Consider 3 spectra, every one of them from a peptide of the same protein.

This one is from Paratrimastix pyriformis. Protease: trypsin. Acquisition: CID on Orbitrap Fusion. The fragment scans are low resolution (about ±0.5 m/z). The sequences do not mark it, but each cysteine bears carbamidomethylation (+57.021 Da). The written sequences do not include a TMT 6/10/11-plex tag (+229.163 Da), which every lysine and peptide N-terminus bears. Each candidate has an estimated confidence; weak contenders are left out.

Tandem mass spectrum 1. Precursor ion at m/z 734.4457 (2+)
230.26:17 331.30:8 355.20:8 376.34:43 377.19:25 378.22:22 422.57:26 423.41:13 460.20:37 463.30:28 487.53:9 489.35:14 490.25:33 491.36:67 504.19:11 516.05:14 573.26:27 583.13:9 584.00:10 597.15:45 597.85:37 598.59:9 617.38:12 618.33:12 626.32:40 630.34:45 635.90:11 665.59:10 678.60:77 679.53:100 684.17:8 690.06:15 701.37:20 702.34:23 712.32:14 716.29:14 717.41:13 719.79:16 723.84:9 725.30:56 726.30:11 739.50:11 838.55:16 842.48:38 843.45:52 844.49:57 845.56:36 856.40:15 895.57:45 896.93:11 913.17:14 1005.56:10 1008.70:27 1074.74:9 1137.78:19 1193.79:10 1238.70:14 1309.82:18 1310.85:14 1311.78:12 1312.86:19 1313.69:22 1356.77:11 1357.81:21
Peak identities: 376.34 [y(1)+ +K], 463.30 [y(2)+ +S], 626.32 [y(3)+ +Y], 739.50 [y(4)+ +L], 838.55 [y(5)+ +V], 895.57 [y(6)+ +G], 1008.70 [y(7)+ +L], 1137.78 [y(8)+ +E], 331.30 [b(1)+ +T], 460.20 [b(2)+ +E], 573.26 [b(3)+ +L], 630.34 [b(4)+ +G], 842.48 [b(6)+ +VL], 1005.56 [b(7)+ +Y], 701.37 [a(5)+], 725.30 [prec-H2O++]
Suggested sequence: TELGVLYSK
P(correct): 99%
Not ruled out: none

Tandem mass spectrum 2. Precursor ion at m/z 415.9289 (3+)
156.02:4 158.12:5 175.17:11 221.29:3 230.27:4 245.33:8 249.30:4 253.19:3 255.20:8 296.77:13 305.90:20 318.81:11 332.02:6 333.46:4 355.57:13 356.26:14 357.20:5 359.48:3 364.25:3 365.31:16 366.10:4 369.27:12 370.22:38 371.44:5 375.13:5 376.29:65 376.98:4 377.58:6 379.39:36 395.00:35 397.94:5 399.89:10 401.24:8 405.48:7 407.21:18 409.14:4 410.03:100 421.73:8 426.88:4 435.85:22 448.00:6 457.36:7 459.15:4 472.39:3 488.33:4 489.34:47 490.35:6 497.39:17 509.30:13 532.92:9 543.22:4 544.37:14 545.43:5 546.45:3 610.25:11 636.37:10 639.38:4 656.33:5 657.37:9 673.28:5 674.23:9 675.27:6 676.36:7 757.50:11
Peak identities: 376.29 [y(1)+ +K], 489.34 [y(2)+ +I], 245.33 [y(2)++], 636.37 [y(3)+ +F], 318.81 [y(3)++], 369.27 [y(4)++ +T], 509.30 [b(3)+ +HAA], 610.25 [b(4)+ +T], 305.90 [b(4)++], 757.50 [b(5)+ +F], 379.39 [b(5)++], 435.85 [b(6)++ +I], 296.77 [b(4)-H2O++], 370.22 [b(5)-H2O++], 410.03 [prec-H2O+++], 490.35 [y(2)+ isotope]
Suggested sequence: HAATFIK
P(correct): 85%
Not ruled out: none

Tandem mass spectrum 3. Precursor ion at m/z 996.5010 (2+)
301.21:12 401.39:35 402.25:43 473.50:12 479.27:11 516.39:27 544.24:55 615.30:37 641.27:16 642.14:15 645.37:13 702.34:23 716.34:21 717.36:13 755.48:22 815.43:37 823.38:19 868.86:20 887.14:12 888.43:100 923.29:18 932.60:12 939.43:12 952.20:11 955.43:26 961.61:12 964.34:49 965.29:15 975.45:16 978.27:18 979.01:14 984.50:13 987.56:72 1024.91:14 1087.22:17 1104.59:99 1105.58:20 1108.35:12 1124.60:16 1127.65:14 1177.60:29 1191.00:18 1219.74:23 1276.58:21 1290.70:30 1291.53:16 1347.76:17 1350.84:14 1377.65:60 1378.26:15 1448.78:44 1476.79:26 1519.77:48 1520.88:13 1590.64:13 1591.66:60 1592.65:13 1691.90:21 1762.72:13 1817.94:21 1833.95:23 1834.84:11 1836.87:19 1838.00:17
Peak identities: 401.39 [y(3)+ +LLR], 516.39 [y(4)+ +D], 645.37 [y(5)+ +E], 716.34 [y(6)+ +A], 815.43 [y(7)+ +V], 1104.59 [y(9)+ +CE], 1219.74 [y(10)+ +D], 1290.70 [y(11)+ +A], 1377.65 [y(12)+ +S], 1448.78 [y(13)+ +A], 1519.77 [y(14)+ +A], 1590.64 [y(15)+ +A], 1691.90 [y(16)+ +T], 301.21 [b(1)+ +A], 402.25 [b(2)+ +T], 473.50 [b(3)+ +A], 544.24 [b(4)+ +A], 615.30 [b(5)+ +A], 702.34 [b(6)+ +S], 888.43 [b(8)+ +AD], 1177.60 [b(10)+ +CE], 1276.58 [b(11)+ +V], 1347.76 [b(12)+ +A], 1476.79 [b(13)+ +E], 1591.66 [b(14)+ +D], 1817.94 [b(16)+ +LL], 755.48 [b(7)-H2O+], 987.56 [prec-H2O++], 1105.58 [y(9)+ isotope], 1291.53 [y(11)+ isotope], 1520.88 [y(14)+ isotope], 1592.65 [b(14)+ isotope]
Suggested sequence: ATAAASADCEVAEDLLR
P(correct): 99%
Not ruled out: none

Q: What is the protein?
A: Clathrin heavy chain (PAPYR_10260, A0ABQ8U846).